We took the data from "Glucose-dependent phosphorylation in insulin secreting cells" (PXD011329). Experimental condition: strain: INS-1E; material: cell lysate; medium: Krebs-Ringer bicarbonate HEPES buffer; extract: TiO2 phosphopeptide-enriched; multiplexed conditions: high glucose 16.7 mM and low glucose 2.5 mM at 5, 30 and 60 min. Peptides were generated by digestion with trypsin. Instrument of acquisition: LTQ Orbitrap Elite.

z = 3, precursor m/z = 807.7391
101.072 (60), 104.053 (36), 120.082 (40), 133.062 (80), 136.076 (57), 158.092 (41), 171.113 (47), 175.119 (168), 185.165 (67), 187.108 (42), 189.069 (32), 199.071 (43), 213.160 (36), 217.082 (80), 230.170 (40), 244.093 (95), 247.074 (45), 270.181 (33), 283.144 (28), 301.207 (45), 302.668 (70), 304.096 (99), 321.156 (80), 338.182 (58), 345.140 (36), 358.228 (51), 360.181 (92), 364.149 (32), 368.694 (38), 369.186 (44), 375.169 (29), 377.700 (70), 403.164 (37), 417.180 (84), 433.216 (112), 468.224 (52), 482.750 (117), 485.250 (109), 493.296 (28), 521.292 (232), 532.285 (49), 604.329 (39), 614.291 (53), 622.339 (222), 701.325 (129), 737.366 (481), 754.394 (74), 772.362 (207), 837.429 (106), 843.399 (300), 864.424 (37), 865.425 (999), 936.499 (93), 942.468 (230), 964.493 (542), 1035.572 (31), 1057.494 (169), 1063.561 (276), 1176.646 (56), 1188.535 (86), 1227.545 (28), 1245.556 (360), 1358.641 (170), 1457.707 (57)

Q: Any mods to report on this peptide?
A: Yes. To report: a TMT 6/10/11-plex tag on the N-terminus.

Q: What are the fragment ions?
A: 101.072: Imm-Q | 104.053: Imm-M | 120.082: Imm-F | 136.076: Imm-Y | 158.092: y1-NH3 | 171.113: int. IG | 175.119: y1 | 185.165: int. VI-CO | 189.069: int. GM | 199.071: int. TD-H2O | 213.160: int. VI | 217.082: int. TD | 230.170: whole tag | 244.093: int. DQ | 247.074: int. MD | 270.181: int. VIG | 301.207: b1 | 304.096: int. GMD | 321.156: y2-NH3 | 338.182: y2 | 345.140: int. TDQ | 358.228: b2 | 364.149: int. SEF | 403.164: int. GMDV | 417.180: int. IGMD | 468.224: y3-NH3 | 485.250: y3 | 493.296: a3 | 521.292: b3 | 604.329: b4-H2O | 614.291: y4 | 622.339: b4 | 701.325: y5 | 737.366: b5 | 772.362: y6 | 837.429: a6 | 843.399: y7 | 865.425: b6 | 936.499: a7 | 942.468: y8 | 964.493: b7 | 1035.572: a8 | 1057.494: y9 | 1063.561: b8 | 1176.646: b9 | 1188.535: y10 | 1227.545: y11-H2O | 1245.556: y11 | 1358.641: y12 | 1457.707: y13

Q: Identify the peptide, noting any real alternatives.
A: (+229.16)-AGYTDQVVIGMDVAASEFYR
Confidence: very high

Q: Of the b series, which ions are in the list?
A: b1, b2, b3, b4, b5, b6, b7, b8 and b9.

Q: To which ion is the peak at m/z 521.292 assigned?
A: It is b3 at m/z 521.292: the first 3 residues (AGY), charge 1+.

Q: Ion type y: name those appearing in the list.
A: y1, y2, y3, y4, y5, y6, y7, y8, y9, y10, y11, y12 and y13.